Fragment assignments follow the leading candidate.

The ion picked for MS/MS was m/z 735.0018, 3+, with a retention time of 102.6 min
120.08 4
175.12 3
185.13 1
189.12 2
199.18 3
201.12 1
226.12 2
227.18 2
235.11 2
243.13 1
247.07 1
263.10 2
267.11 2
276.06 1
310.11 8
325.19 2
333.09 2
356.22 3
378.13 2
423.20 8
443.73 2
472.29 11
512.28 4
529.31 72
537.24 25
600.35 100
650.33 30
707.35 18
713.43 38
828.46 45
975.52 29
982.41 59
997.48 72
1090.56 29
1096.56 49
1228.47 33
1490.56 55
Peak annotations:
m/z 120.08: Imm-F
m/z 175.12: y1
m/z 185.13: internal IA
m/z 201.12: internal SI
m/z 226.12: internal AGP
m/z 235.11: internal DF-CO
m/z 247.07: internal DM
m/z 263.10: internal DF
m/z 276.06: internal C[Carbamidomethyl]D
m/z 310.11: b2
m/z 333.09: internal GC[Carbamidomethyl]D
m/z 378.13: internal DFD
m/z 423.20: b3
m/z 472.29: y4
m/z 512.28: y5-NH3
m/z 529.31: y5
m/z 537.24: b4
m/z 600.35: y6
m/z 650.33: b5
m/z 707.35: b6
m/z 713.43: y7
m/z 828.46: y8
m/z 975.52: y9
m/z 982.41: b8
m/z 1090.56: y10
m/z 1228.47: b10
m/z 1490.56: b12
Candidate: [Carbamyl]-EHINLGC[Carbamidomethyl]DMDFDIAGPSIR
P(correct): 80%
Measured neutral mass: 2201.984 Da

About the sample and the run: The biological source of the sample is Homo sapiens. The protein sample was treated with trypsin for digestion. Instrument for these spectra: Q Exactive.